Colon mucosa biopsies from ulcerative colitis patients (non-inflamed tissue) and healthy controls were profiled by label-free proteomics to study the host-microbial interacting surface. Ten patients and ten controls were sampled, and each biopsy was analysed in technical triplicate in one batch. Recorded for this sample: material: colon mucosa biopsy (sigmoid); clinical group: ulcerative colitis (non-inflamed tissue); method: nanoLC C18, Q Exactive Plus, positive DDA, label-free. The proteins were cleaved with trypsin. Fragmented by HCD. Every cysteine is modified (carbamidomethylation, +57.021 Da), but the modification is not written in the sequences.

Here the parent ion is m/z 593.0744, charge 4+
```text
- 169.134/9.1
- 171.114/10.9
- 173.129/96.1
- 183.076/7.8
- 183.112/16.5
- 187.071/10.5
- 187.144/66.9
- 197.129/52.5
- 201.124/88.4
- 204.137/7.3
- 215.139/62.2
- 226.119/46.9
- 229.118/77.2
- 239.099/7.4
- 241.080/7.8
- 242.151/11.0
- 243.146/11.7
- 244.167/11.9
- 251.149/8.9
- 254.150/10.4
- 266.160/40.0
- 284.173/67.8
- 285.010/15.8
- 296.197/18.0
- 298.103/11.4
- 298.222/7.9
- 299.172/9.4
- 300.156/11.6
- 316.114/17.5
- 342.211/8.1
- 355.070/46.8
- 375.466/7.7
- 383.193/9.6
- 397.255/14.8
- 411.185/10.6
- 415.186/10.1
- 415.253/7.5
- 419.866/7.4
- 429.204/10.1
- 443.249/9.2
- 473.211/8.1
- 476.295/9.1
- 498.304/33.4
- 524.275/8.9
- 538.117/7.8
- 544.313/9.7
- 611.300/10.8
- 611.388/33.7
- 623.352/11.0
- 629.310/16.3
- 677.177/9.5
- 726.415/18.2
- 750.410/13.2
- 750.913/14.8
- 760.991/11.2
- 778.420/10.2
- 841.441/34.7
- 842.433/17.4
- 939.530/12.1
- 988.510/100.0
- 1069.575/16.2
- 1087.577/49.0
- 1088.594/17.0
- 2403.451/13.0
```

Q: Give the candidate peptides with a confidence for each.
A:
#1 LTVEADLQGLNKVFDDLTLHK: confident, 99%

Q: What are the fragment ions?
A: 284.173 = y2+ +HK, 397.255 = y3+ +L, 498.304 = y4+ +T, 611.388 = y5+ +L, 726.415 = y6+ +D, 841.441 = y7+ +D, 988.510 = y8+ +F, 1087.577 = y9+ +V, 750.410 = y13++, 215.139 = b2+ +LT, 443.249 = b4+ +VE, 629.310 = b6+ +AD, 266.160 = y2-H2O+, 1069.575 = y9-H2O+, 197.129 = b2-H2O+, 296.197 = b3-H2O+, 611.300 = b6-H2O+, 187.144 = a2+, 415.253 = a4+, 171.114 = int(GL), 173.129 = int(TV-CO), 183.112 = int(TV-H2O), 187.071 = int(AD), 201.124 = int(TV), 229.118 = int(VE), 242.151 = int(LQ), 243.146 = int(NK), 251.149 = int(LH), 298.103 = int(EAD-H2O), 299.172 = int(LQG), 300.156 = int(VEA), 316.114 = int(EAD), 342.211 = int(NKV), 750.913 = y13++ iso1